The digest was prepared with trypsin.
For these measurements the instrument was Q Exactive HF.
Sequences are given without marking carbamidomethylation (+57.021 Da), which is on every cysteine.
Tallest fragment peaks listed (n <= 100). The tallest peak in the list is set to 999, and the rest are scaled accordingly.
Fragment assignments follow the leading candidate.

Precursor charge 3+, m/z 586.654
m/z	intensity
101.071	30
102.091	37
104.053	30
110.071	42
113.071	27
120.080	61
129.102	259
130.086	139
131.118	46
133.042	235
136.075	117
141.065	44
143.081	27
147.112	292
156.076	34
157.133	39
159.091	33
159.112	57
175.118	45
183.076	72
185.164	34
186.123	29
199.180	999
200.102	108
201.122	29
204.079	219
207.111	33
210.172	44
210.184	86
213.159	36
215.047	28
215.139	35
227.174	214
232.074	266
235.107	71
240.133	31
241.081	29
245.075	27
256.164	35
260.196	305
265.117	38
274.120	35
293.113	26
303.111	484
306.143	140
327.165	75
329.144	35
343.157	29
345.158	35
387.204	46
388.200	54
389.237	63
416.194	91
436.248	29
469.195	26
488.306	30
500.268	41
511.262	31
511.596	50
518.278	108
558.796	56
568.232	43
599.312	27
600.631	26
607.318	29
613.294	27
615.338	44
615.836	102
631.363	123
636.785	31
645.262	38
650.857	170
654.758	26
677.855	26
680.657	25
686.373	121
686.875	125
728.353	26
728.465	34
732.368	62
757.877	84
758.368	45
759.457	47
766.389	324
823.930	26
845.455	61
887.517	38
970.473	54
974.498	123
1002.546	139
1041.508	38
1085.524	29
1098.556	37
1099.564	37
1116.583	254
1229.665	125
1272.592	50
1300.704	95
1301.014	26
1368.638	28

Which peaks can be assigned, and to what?
147.112 y_1 +K | 260.196 y_2 +I | 389.237 y_3 +E | 518.278 y_4 +E | 631.363 y_5 +I | 759.457 y_6 +K | 887.517 y_7 +Q | 1002.546 y_8 +D | 1116.583 y_9 +N | 558.796 y_9²⁺ | 1229.665 y_10 +L | 615.338 y_10²⁺ | 1300.704 y_11 +A | 650.857 y_11²⁺ | 686.373 y_12²⁺ +A | 766.389 y_13²⁺ +C | 227.174 b_2 +II | 387.204 b_3 +C | 129.102 y_1-H2O | 130.086 y_1-NH3 | 500.268 y_4-H2O | 1099.564 y_9-NH3 | 677.855 y_12-NH3²⁺ | 757.877 y_13-NH3²⁺ | 511.262 b_5-H2O | 199.180 a_2 | 143.081 int. AA | 204.079 int. CA-CO | 232.074 int. CA | 256.164 int. AAL | 274.120 int. IC | 303.111 int. CAA | 343.157 int. LND | 345.158 int. ICA | 416.194 int. ICAA | 101.071 imm Q | 133.042 imm C(cam) | 686.875 y_12²⁺ M+1

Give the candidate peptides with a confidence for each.
IICAALNDQKIEEIK (confidence 0.99)